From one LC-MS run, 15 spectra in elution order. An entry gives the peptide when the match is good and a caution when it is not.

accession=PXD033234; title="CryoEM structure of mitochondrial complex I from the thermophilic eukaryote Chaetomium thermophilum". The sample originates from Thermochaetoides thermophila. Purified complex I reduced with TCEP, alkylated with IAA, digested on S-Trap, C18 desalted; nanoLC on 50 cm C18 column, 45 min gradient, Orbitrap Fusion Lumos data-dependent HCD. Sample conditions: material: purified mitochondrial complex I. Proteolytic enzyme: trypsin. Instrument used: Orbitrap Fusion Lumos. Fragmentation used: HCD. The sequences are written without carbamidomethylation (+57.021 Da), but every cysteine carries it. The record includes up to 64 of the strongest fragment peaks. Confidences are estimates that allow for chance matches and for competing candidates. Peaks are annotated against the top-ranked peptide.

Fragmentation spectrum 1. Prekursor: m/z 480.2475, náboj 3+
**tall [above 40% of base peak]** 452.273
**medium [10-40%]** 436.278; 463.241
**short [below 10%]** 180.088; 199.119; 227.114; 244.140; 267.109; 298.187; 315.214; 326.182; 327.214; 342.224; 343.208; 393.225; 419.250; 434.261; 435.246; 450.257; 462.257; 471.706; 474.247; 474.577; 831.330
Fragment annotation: no assignments
Call: unassigned

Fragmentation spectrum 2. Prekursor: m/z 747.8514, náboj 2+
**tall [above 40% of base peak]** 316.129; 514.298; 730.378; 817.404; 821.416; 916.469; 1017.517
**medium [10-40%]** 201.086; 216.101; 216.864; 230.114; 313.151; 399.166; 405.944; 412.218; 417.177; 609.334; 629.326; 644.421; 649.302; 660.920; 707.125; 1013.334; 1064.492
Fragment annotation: no assignments
Call: unknown

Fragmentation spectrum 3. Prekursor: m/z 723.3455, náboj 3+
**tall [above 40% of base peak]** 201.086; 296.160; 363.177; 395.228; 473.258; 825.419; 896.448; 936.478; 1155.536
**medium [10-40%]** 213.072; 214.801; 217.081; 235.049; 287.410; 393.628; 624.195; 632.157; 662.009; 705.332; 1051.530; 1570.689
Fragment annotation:
825.419,y_7
896.448,y_8
201.086,b_2
Call: AEAQALSEAASENASVTEHPR
P(correct): 60%

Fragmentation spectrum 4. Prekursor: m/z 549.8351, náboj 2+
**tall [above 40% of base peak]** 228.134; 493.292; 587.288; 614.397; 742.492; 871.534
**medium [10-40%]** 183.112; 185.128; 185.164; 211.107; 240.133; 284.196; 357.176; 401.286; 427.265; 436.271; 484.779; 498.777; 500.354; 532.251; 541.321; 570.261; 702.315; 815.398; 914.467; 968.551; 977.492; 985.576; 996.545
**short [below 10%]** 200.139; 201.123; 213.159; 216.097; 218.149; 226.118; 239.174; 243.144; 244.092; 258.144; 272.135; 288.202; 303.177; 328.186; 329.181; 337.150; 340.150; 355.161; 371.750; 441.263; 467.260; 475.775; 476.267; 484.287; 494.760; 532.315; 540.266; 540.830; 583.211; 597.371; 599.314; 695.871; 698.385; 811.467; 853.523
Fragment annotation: no assignments
Call: no peptide assigned

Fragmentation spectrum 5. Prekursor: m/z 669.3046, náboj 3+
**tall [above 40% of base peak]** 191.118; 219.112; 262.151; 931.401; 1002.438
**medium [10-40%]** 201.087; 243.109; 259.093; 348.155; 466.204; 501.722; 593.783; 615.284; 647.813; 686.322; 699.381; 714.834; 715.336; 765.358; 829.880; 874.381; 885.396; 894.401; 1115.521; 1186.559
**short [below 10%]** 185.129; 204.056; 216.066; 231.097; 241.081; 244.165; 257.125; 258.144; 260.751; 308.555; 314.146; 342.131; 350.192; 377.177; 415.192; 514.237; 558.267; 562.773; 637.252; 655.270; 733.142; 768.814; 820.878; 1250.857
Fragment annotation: no assignments
Call: no peptide assigned

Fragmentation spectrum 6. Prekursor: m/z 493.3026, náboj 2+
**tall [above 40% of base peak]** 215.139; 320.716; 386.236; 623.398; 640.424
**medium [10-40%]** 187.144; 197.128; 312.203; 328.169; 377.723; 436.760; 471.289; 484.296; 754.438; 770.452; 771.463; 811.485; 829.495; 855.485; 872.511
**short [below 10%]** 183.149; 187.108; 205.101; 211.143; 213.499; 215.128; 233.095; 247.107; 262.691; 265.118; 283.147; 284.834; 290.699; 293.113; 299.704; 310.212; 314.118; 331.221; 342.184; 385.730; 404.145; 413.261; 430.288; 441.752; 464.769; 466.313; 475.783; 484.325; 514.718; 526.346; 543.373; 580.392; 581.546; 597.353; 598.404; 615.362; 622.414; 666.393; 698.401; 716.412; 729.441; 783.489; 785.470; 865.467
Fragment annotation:
331.221,y_2
430.288,y_3
543.373,y_4
640.424,y_5
320.716,y_5^2
771.463,y_6
386.236,y_6^2
872.511,y_7
436.760,y_7^2
215.139,b_2
811.485,b_7
413.261,y_3-NH3
526.346,y_4-NH3
623.398,y_5-NH3
312.203,y_5-NH3^2
754.438,y_6-NH3
377.723,y_6-NH3^2
855.485,y_7-NH3
197.128,b_2-H2O
328.169,b_3-H2O
187.144,a_2
783.489,a_7
484.296,parent-H2O^2
183.149,PL-CO internal
205.101,TM-CO internal
211.143,PL internal
233.095,TM internal
310.212,PLV internal
342.184,MPL internal
466.313,PLVR internal
Call: LTMPLVRR
P(correct): 98%
Mods: none | Precursor mass error: +0.4 ppm | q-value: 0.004

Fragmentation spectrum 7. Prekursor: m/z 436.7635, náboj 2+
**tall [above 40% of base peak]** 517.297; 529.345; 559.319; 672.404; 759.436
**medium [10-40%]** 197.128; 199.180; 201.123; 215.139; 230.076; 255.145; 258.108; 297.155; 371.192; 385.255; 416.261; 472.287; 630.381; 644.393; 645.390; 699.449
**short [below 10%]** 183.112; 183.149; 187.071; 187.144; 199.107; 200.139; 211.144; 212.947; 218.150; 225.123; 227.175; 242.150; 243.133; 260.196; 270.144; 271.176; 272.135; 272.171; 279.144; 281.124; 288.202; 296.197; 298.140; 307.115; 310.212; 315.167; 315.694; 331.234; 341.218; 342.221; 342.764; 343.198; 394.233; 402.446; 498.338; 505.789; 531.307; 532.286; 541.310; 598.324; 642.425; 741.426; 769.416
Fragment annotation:
272.171,y_2
385.255,y_3
472.287,y_4
559.319,y_5
672.404,y_6
759.436,y_7
201.123,b_2
255.145,y_2-NH3
541.310,y_5-H2O
741.426,y_7-H2O
183.112,b_2-H2O
296.197,b_3-H2O
Call: LSISSLPR
P(correct): 99%
Mods: none | Precursor mass error: -0.3 ppm | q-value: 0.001

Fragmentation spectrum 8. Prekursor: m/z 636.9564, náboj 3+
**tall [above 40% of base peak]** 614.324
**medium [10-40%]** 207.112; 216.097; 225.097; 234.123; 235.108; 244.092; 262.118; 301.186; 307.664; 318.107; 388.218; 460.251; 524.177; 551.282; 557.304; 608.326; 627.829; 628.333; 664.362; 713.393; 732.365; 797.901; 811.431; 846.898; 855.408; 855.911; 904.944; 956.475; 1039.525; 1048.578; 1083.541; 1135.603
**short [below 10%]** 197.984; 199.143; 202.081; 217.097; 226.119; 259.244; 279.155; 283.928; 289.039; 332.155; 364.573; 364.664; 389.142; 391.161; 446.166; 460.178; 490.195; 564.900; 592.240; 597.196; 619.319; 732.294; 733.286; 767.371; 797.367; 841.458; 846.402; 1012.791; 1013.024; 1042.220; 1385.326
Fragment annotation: no assignments
Call: no peptide assigned

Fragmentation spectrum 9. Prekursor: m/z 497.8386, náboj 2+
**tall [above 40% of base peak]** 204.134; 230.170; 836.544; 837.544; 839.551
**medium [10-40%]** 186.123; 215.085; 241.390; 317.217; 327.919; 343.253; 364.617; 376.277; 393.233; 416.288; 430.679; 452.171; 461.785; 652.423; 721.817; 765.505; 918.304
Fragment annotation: no assignments
Call: unidentified

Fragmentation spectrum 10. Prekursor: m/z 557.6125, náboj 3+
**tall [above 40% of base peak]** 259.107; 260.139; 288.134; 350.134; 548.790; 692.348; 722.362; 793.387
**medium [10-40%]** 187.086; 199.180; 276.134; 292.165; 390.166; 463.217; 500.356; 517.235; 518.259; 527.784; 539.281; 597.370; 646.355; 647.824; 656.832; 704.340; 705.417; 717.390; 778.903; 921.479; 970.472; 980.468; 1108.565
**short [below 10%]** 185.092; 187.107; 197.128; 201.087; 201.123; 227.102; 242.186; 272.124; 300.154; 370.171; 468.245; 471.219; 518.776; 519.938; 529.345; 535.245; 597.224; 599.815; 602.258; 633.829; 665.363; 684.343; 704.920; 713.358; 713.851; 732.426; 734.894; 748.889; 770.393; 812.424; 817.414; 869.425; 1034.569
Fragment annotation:
276.134,y_2
793.387,y_6
921.479,y_7
1034.569,y_8
656.832,y_10^2
692.348,y_11^2
288.134,b_2
647.824,y_10-H2O^2
260.139,a_2
350.134,ADY internal
390.166,PEY internal
463.217,ADYL internal
518.259,KPEY internal
704.340,PEYKW internal
Call: TWADYLKPEYKWA
P(correct): 90%
Mods: none | Precursor mass error: +1.0 ppm | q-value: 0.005

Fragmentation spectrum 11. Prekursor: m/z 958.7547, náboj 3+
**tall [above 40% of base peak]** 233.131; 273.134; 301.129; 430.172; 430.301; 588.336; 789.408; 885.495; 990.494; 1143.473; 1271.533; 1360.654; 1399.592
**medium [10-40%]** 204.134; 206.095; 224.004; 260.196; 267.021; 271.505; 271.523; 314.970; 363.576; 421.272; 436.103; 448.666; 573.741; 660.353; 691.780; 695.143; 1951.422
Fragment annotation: no assignments
Call: no reliable match

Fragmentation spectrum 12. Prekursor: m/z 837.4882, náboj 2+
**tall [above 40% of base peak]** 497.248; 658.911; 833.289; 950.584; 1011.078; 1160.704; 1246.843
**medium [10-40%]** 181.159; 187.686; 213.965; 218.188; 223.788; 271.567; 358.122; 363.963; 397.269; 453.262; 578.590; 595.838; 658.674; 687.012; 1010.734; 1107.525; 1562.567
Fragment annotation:
950.584,y_8
658.911,y_11^2
1160.704,b_10
497.248,y_4-NH3
Call: [+42.0106]-SVEPLRPLLLPQNR
P(correct): 60%

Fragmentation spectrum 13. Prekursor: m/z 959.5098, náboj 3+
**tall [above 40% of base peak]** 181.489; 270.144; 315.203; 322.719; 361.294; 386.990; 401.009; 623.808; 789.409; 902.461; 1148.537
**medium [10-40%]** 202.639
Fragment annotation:
315.203,y_3
789.409,y_9
1148.537,y_12
270.144,TPA internal
Call: LLPPPPVEGLDLSSLSLTEEGAASSTPAK
P(correct): 60%

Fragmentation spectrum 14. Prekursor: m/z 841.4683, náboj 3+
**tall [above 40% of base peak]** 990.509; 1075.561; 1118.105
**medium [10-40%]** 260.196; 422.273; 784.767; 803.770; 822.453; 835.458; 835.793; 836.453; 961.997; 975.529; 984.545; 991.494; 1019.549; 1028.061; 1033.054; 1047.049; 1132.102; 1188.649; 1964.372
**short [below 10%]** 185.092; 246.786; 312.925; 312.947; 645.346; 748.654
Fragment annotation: no assignments
Call: unidentified

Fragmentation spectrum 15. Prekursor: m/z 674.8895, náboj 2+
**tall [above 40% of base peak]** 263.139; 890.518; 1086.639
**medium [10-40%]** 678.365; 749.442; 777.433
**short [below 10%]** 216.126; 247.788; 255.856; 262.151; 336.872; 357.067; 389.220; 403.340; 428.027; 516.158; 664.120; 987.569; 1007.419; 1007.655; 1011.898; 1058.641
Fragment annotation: no assignments
Call: unknown